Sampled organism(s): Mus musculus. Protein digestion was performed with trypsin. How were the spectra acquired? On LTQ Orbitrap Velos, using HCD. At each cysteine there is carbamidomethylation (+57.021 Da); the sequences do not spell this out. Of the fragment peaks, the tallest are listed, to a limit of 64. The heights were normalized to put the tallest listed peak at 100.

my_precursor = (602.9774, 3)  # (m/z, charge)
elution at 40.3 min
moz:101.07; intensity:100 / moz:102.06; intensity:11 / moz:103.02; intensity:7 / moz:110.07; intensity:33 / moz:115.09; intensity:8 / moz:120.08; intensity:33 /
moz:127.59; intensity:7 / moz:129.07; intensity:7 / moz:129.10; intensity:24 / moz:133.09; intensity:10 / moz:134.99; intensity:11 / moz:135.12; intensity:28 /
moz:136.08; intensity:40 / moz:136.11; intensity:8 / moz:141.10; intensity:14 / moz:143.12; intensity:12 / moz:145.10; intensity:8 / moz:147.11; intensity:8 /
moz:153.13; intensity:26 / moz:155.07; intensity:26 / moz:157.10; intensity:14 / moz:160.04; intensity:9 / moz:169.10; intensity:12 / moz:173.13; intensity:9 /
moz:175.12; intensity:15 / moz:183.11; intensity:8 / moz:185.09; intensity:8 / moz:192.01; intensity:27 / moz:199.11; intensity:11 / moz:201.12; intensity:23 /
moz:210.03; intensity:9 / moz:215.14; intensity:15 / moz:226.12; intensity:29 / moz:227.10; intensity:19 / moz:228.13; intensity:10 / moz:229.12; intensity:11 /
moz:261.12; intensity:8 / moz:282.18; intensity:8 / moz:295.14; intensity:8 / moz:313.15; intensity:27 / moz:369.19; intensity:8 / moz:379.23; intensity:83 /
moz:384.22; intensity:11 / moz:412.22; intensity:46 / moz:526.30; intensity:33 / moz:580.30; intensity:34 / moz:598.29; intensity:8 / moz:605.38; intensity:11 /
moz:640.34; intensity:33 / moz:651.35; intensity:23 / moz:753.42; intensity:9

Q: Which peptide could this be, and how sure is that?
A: SPQVPAAQQM(ox)LNFPEK(+6)
Assignment confidence: very strong, 99%

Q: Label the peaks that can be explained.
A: {"153.13": "y1", "282.18": "y2", "379.23": "y3", "526.30": "y4", "640.34": "y5", "753.42": "y6", "185.09": "b2", "313.15": "b3", "412.22": "b4", "580.30": "b6", "651.35": "b7", "135.12": "y1-H2O", "136.11": "y1-NH3", "295.14": "b3-H2O", "157.10": "a2", "384.22": "a4", "101.07": "Q immonium", "102.06": "E immonium", "120.08": "F immonium"}

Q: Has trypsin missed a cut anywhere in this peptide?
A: Zero missed sites.

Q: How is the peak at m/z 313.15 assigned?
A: m/z 313.15 corresponds to b3, i.e. the first 3 residues (SPQ), charge 1+.

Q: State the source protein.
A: SWI/SNF complex subunit SMARCC1 (Smarcc1, P97496), residues 572 to 587.